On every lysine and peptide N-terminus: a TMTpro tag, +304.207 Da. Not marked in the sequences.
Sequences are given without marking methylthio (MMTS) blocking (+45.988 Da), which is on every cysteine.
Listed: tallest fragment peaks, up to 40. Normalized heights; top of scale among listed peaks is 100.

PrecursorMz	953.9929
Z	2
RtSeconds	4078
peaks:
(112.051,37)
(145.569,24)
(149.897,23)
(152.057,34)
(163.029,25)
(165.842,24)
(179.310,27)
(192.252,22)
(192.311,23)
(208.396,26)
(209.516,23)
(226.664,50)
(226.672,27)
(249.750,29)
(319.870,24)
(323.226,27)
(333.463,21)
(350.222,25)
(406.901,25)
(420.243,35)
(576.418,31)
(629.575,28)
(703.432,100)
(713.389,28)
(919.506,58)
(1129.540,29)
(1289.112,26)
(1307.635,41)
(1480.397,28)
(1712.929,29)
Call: DLGLSESGEDVNAAIL
Conf.: 80%
Fragment ions: 420.243 b1+, 703.432 b4+, 919.506 b6+, 1307.635 b10+

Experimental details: organism=Homo sapiens. Recorded for this sample: strain: LNCaP; material: nuclear lysate. Protease used: trypsin. Mass spectrometer Orbitrap Exploris 480, fragmentation HCD.